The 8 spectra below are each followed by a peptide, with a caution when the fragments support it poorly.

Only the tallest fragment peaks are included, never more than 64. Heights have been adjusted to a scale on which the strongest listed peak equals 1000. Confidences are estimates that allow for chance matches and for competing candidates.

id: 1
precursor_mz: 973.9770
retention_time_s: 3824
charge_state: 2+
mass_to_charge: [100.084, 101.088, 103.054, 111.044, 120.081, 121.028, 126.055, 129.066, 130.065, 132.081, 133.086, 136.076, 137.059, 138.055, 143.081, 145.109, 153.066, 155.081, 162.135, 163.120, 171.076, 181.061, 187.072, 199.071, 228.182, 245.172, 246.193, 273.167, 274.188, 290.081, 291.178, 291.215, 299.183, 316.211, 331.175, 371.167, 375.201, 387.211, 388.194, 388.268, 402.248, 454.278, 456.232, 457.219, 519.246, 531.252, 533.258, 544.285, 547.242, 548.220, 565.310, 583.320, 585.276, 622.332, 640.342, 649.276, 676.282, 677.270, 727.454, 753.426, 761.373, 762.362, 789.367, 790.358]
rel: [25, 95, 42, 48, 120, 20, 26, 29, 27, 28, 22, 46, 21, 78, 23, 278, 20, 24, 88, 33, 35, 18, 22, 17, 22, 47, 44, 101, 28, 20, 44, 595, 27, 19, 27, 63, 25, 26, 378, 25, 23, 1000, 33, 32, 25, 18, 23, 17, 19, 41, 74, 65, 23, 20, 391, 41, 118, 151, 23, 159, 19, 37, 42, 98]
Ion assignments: y1 (291.22); y2 (454.28); y3 (583.32); y4 (640.34); y5 (753.43); b1 (273.17); b2 (388.19); b3 (548.22); b4 (677.27); b5 (790.36); y1-17 (274.19); y3-18 (565.31); y4-18 (622.33); b2-17 (371.17); a1 (245.17); a4 (649.28); a5 (762.36); int GE (187.07); int C[+57.0215]E (290.08); int ELFE (519.25); Imm-F (120.08); Imm-Y (136.08); tag ion (145.11)
Sequence: [+144.1021]-QN[+0.9840]C[+57.0215]ELFEQLGEYK[+144.1021] [secure]
Share of listed intensity explained: 74%
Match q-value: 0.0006
Protein's organism: Homo sapiens

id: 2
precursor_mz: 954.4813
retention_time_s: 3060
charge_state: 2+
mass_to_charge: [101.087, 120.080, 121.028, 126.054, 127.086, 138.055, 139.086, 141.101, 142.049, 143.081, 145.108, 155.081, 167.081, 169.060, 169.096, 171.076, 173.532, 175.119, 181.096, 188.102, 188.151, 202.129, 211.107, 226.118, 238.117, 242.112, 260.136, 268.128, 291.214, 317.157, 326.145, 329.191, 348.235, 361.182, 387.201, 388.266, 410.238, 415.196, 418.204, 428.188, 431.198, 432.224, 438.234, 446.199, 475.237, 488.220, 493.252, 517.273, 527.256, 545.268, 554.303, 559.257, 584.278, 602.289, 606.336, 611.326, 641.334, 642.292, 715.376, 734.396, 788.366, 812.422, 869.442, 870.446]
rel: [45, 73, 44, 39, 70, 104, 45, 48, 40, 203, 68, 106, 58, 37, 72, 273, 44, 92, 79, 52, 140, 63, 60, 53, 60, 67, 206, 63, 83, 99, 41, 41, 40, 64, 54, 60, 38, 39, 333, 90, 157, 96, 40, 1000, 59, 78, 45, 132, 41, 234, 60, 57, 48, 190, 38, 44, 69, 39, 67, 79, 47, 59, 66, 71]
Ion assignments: y1 (175.12); y3 (361.18); y4 (432.22); y7 (715.38); y8 (812.42); y9 (869.44); b1 (260.14); b2 (317.16); b3 (446.20); b4 (545.27); b5 (602.29); y4-17 (415.20); b3-18 (428.19); b4-18 (527.26); b5-18 (584.28); a3 (418.20); a4 (517.27); int GP-28 (127.09); int P[+15.9949]G-28 (143.08); int GP (155.08); int P[+15.9949]G (171.08); int PP[+15.9949] (211.11); int GPS (242.11); int GPP[+15.9949] (268.13); int PSGPV (438.23); tag ion (145.11); y9 13C (870.45)
Sequence: [+144.1021]-DGEVGPSGPVGPP[+15.9949]GLAGER [favoured]

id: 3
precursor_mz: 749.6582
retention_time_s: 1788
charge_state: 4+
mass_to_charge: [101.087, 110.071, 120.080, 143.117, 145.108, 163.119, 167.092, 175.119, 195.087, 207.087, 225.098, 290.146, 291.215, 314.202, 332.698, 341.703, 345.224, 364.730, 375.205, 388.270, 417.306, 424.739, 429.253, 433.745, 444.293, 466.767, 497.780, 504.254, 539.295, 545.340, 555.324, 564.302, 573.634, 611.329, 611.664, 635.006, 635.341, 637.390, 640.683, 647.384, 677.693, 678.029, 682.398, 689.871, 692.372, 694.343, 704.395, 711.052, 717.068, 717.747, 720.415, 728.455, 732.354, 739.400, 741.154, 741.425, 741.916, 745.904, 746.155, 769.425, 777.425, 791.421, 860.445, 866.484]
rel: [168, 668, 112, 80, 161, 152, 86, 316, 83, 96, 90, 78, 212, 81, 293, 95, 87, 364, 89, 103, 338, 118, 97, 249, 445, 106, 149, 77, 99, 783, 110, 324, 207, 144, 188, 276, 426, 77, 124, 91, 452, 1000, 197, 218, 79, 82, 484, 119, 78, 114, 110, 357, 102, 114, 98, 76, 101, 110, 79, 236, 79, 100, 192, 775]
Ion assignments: y1 (175.12); y3 (345.22); y4 (444.29); y5 (545.34); y6 (682.40); y6^2 (341.70); y7 (769.43); y8 (866.48); y8^2 (433.75); y21^3 (860.45); b1 (417.31); b4 (728.46); b4^2 (364.73); b5^2 (429.25); b8^2 (704.40); b9^2 (791.42); b10^3 (573.63); b11^3 (611.33); b12^3 (635.01); b13^3 (677.69); y6-18^2 (332.70); y8-18^2 (424.74); int SH-18 (207.09); int SH (225.10); Imm-H (110.07); tag ion (145.11); b11^3 13C (611.66); b12^3 13C (635.34); b13^3 13C (678.03)
Sequence: [+144.1021]-K[+144.1021]PVDEYK[+144.1021]DC[+71.0371]HLAQVPSHTVVAR [probable]
Share of listed intensity explained: 70%
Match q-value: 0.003
Protein's organism: Homo sapiens

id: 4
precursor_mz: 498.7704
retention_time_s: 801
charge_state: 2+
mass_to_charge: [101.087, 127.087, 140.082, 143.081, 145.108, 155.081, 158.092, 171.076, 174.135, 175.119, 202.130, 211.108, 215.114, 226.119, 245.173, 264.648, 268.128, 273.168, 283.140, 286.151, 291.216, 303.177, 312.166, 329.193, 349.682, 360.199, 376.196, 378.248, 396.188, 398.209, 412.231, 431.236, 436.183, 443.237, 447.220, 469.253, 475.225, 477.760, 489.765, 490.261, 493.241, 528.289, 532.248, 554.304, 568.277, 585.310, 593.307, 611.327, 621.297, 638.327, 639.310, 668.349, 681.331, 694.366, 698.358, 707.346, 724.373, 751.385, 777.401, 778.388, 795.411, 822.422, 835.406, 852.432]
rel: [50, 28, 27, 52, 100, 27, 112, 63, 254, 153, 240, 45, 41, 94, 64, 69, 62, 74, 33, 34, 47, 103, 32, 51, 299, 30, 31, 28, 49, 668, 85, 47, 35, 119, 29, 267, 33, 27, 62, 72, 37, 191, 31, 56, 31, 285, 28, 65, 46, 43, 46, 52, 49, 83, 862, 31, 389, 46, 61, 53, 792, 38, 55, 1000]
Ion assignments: y1 (175.12); y3 (303.18); y4 (431.24); y5 (528.29); y5^2 (264.65); y6 (585.31); y7 (698.36); y7^2 (349.68); y8 (795.41); y8^2 (398.21); b1 (202.13); b3 (412.23); b4 (469.25); b6 (694.37); b7 (751.39); b8 (822.42); y1-17 (158.09); y3-17 (286.15); y7-17 (681.33); y8-17 (778.39); a1 (174.14); precursor-18^2 (489.77); precursor-17^2 (490.26); int GP-28 (127.09); int P[+15.9949]G-28 (143.08); int GP (155.08); int P[+15.9949]G (171.08); int PP[+15.9949] (211.11); int PQ (226.12); int PP[+15.9949]G (268.13); int GPQ (283.14); int P[+15.9949]GPQ (396.19); int PP[+15.9949]GPQ (493.24); tag ion (145.11)
Sequence: [+144.1021]-GPP[+15.9949]GPQGAR [probable]
Share of listed intensity explained: 67%
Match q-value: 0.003

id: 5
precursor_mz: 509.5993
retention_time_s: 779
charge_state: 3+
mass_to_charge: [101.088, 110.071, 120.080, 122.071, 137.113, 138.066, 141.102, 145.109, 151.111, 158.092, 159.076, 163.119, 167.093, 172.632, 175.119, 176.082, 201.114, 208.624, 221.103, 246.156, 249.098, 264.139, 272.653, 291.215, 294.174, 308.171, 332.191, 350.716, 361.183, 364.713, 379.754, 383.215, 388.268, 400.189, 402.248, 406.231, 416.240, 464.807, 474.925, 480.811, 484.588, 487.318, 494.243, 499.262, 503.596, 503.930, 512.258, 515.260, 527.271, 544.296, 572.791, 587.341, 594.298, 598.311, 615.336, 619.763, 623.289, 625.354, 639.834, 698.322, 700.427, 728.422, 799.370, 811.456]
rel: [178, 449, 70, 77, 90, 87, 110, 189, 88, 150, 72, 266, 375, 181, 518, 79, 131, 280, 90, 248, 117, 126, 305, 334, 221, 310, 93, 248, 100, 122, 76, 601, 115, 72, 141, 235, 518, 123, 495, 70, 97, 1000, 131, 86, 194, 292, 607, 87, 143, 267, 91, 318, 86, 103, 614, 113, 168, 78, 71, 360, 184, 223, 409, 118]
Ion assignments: y1 (175.12); y2 (246.16); y3 (383.22); y4 (512.26); y5 (698.32); y6 (799.37); y6^2 (400.19); b1^2 (151.11); b2 (416.24); b2^2 (208.62); b3 (544.30); b3^2 (272.65); b4 (615.34); b4^2 (308.17); b5 (728.42); b5^2 (364.71); b8^2 (572.79); y1-17 (158.09); y4-18 (494.24); b3-17 (527.27); b3-17^2 (264.14); b4-17 (598.31); b6-18 (811.46); b6-18^2 (406.23); b7-18^2 (499.26); a4 (587.34); a5 (700.43); precursor-18^3 (503.60); precursor-17^3 (503.93); Imm-H (110.07); tag ion (145.11)
Sequence: [+144.1021]-RDQALTE[+57.0215]EHAR [favoured]

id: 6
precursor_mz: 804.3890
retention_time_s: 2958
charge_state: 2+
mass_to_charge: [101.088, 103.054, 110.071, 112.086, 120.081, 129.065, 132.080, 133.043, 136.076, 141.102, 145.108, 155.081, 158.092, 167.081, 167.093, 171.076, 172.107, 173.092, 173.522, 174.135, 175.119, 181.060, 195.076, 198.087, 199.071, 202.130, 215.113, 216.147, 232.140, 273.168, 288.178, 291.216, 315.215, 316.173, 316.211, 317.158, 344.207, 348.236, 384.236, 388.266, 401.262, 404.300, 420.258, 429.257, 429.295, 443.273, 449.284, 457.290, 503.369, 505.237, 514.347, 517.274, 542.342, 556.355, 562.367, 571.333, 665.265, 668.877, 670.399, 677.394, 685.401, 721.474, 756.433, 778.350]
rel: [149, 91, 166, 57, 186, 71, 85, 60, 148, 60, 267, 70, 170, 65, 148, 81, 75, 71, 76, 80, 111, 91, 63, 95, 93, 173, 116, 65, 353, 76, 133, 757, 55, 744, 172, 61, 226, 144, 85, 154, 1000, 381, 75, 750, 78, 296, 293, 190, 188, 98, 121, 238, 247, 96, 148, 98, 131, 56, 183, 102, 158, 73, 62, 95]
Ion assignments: y1 (175.12); y2 (232.14); y5 (505.24); y6 (665.27); y7 (778.35); b1 (202.13); b2 (316.17); b3 (429.26); b4 (542.34); b5 (670.40); y1-17 (158.09); y2-17 (215.11); a1 (174.14); a2 (288.18); a3 (401.26); a4 (514.35); Imm-R-17 (112.09); Imm-C(cam) (133.04); tag ion (145.11)
Sequence: [+144.1021]-GNLLQC[+57.0215]IC[+57.0215]TGN[+0.9840]GR [secure]
Share of listed intensity explained: 44%
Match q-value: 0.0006
Protein's organism: Homo sapiens

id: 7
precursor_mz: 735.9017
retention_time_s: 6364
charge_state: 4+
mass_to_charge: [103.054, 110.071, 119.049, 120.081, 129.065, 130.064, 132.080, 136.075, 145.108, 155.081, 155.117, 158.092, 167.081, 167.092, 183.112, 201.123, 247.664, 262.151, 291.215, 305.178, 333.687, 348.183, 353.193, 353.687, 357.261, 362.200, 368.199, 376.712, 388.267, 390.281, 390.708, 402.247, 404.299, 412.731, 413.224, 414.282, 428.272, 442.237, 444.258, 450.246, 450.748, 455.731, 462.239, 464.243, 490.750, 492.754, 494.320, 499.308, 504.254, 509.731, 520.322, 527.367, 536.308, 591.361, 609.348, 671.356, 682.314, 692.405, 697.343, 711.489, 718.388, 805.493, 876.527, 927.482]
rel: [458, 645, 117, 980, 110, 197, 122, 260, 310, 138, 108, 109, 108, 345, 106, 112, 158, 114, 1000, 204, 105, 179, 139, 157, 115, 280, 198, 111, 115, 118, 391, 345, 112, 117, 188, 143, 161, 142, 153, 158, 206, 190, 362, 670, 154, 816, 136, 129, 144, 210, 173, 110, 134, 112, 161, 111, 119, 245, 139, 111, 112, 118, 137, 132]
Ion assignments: y1 (291.22); y3 (520.32); y4 (591.36); y5 (692.41); y6 (805.49); y7 (876.53); b2 (357.26); b3 (494.32); b3^2 (247.66); b4 (609.35); b4^2 (305.18); b5^2 (362.20); b7 (927.48); b7^2 (464.24); y2-17 (402.25); b5-18^2 (353.19); b5-17^2 (353.69); b7-17^2 (455.73); int TV-18 (183.11); int TV (201.12); Imm-H (110.07); Imm-F (120.08); tag ion (145.11)
Sequence: [+144.1021]-VIHDNFGIVEGLMTTVH[+57.0215]AITATQK[+144.1021] [uncertain]; alternatively [+144.1021]-VIHDNFGIVE[+57.0215]GLMTTVHAITATQK[+144.1021] [outside chance]

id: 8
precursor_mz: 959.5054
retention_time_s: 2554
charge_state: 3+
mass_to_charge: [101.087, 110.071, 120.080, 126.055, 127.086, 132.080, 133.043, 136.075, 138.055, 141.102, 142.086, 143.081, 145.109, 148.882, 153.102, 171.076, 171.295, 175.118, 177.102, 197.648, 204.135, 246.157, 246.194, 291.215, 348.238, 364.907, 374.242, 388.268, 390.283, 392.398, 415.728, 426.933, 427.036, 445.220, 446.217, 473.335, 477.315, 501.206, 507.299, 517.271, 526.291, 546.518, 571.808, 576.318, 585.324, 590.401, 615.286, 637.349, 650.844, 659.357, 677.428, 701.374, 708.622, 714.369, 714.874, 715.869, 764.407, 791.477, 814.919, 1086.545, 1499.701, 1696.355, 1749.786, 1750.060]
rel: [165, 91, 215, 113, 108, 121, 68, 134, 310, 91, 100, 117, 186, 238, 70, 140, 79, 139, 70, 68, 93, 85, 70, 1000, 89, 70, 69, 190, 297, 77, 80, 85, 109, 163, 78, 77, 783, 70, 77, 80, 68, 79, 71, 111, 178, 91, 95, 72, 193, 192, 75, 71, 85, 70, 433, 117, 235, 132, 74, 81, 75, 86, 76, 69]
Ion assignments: y1 (291.22); y2 (390.28); y3 (477.32); y4 (590.40); y5 (677.43); y6 (791.48); b1 (246.16); b8^2 (585.32); b9^2 (650.84); b10^2 (714.87); b11^2 (764.41); b8-18^2 (576.32); tag ion (145.11)
Sequence: [+144.1021]-TEID[-18.0106]K[+144.1021]PSQMQVTDVQDNSISVK[+144.1021] [uncertain]; alternatively [+144.1021]-TE[-18.0106]IDK[+144.1021]PSQMQVTDVQDNSISVK[+144.1021] [outside chance]; alternatively [+144.1021]-TEIDK[+144.1021]PS[-18.0106]QMQVTDVQDNSISVK[+144.1021] [outside chance]
Protein's organism: Homo sapiens

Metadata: The sample comes from Homo sapiens. The study examines the proteomic basis of intracranial aneurysm formation, rupture and subsequent cerebral vasospasm. Pooled brain vessel tissue and serum from three patient subgroups with intracranial aneurysm and a control group without cerebrovascular disorder were compared by iTRAQ labelling, with each run holding all four groups. Sample conditions: material: brain vessel tissue; groups in itraq mix: control and three intracranial aneurysm subgroups (pooled). Cleaved with trypsin. Recorded with HCD fragmentation (instrument: LTQ Orbitrap).